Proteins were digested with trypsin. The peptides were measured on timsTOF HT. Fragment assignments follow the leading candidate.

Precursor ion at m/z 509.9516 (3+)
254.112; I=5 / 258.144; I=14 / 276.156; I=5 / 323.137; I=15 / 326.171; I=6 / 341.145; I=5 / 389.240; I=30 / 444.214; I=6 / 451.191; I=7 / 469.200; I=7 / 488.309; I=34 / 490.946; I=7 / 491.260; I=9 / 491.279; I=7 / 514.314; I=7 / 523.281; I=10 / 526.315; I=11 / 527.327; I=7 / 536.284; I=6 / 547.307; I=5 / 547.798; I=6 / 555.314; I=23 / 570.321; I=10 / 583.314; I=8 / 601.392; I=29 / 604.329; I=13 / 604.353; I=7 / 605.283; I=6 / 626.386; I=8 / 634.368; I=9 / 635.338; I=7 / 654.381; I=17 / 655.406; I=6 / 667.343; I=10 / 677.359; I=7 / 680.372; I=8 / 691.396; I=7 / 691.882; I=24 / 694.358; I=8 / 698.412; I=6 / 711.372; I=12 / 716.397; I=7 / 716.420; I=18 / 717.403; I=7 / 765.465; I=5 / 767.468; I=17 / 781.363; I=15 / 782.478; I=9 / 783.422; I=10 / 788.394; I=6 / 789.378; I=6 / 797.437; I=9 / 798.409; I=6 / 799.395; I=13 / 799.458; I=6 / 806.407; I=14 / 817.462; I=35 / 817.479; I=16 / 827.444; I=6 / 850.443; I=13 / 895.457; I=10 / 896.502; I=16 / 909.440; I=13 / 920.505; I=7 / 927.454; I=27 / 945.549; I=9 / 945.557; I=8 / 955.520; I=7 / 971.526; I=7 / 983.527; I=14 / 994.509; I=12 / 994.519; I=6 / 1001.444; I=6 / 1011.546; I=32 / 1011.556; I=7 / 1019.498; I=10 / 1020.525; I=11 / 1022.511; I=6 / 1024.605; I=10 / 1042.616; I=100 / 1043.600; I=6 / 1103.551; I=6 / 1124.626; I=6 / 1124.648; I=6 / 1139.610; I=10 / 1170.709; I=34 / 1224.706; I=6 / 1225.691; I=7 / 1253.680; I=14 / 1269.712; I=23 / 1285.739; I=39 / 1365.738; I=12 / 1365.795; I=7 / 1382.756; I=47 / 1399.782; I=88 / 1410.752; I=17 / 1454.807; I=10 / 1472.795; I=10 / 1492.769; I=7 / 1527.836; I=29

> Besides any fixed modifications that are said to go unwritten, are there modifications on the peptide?
No, there is none to report.

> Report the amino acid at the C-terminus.
Lysine, K.

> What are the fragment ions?
y9+: 1042.616
y12+: 1399.782
y12-NH3+: 1382.756
y11+: 1285.739
y7+: 817.462
y4+: 488.309
y10+: 1170.709
y3+: 389.240
y5+: 601.392
precursor+: 1527.836
b9+: 927.454
y12-NH3++: 691.882
internal PKTDI: 555.314
y6+: 716.420
internal PKTDIV: 654.381
y2-H2O+: 258.144
b9-H2O+: 909.440
b7+: 711.372
y9-H2O+: 1024.605
b11+: 1139.610
y11-H2O++: 634.368
y8+: 945.557
b7-NH3+: 694.358
y13+++ isotope: 491.279
y13+++: 490.946
b5-NH3+: 469.200
y7-H2O+: 799.458
y6-H2O+: 698.412
y2+: 276.156

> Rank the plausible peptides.
GANDKPKTDIVLEK
Confidence in the match: 99%
Alternative assignments: none